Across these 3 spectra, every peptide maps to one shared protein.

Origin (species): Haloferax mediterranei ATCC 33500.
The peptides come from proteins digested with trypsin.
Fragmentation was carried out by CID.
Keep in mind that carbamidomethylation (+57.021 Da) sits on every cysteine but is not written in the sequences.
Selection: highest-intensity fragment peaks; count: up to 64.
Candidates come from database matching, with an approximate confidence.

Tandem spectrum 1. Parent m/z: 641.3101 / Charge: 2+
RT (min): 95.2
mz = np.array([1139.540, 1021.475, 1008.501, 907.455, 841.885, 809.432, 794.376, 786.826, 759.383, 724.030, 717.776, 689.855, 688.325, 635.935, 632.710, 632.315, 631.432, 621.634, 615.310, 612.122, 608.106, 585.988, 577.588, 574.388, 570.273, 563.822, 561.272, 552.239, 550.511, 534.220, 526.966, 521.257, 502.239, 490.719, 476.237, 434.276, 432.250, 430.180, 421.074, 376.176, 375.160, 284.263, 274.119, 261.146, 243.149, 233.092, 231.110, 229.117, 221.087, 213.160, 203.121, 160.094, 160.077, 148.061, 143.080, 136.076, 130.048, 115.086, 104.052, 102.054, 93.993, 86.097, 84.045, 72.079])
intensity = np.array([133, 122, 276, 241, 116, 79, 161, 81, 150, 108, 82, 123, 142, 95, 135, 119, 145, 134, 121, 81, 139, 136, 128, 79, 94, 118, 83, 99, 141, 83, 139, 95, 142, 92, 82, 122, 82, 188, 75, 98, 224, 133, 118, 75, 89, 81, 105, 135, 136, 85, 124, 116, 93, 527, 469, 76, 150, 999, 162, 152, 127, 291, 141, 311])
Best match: (carb)-VMTLDRFDLE
Estimated probability: 0.90
Fragment ions: 115.086 a1; 148.061 y1; 143.080 b1; 72.079 Imm-V; 86.097 Imm-L/I; 1008.501 y8; 907.455 y7; 104.052 Imm-M; 794.376 y6; 102.054 Imm-E; 130.048 y1-H2O; 759.383 b6; 502.239 b8-H2O^2+; 84.045 Imm-E-H2O; 229.117 int LD; 1139.540 y9; 1021.475 b8; 632.315 p-H2O^2+; 274.119 b2; 376.176 y3; 570.273 y9^2+; 561.272 y9-H2O^2+; 261.146 y2

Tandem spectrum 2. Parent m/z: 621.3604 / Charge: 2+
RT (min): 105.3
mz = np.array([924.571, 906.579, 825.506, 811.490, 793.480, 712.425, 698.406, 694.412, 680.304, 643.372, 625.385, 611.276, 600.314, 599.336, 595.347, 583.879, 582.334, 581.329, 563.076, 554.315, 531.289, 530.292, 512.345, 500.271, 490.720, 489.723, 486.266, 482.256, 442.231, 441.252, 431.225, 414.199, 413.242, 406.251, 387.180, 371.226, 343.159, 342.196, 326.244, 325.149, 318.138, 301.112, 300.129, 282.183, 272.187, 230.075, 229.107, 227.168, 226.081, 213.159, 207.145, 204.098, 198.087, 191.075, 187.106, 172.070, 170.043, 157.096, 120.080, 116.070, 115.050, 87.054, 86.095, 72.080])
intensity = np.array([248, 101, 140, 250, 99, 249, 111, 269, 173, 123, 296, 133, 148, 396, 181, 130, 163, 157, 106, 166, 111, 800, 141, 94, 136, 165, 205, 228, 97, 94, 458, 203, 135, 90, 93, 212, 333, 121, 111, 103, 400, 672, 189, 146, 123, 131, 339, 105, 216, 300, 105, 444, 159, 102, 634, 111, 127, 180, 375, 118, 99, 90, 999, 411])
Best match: VSLADLIVLGGNA
Estimated probability: 0.99
Fragment ions: 86.095 Imm-L/I; 530.292 y6; 301.112 y4-NH3; 187.106 b2; 431.225 y5; 204.098 y2; 72.080 Imm-V; 318.138 y4; 599.336 b6; 213.159 int IV; 694.412 b7-H2O; 811.490 b8; 712.425 b7; 924.571 b9; 371.226 b4; 414.199 y5-NH3; 300.129 y4-H2O; 581.329 b6-H2O; 282.183 b3-H2O; 643.372 y7; 326.244 int LIV; 172.070 int GN; 115.050 int GG; 793.480 b8-H2O; 87.054 Imm-N

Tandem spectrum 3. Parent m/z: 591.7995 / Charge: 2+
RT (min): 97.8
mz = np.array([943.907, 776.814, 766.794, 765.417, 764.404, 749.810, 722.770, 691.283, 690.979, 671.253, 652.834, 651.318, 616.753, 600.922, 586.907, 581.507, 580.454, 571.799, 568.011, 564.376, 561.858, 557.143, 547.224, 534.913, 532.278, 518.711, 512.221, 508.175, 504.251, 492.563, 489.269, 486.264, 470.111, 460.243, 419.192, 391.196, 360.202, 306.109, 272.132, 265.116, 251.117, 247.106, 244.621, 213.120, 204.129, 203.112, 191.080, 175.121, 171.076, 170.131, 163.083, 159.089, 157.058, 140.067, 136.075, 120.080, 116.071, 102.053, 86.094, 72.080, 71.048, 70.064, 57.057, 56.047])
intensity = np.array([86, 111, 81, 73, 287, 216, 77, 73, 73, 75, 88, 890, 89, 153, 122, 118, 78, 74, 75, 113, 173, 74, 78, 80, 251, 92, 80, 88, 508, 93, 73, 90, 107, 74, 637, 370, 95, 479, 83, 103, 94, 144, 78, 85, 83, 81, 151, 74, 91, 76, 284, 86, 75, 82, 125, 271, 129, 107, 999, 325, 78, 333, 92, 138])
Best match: (carb)-FDLIFGSNAR
Estimated probability: 0.90
Fragment ions: 86.094 Imm-L/I; 651.318 y6; 419.192 b3; 504.251 y5; 306.109 b2; 391.196 a3; 764.404 y7; 120.080 Imm-F; 532.278 b4; 191.080 b1; 360.202 y3; 175.121 y1; 489.269 int DLIF

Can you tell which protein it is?
Catalase-peroxidase (perA, I3R5Q4).

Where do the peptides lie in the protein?
VSLADLIVLGGNA (511-523), FDLIFGSNAR (668-677), VMTLDRFDLE (705-714).

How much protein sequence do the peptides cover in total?
5% of the protein: 33 of 714 residues.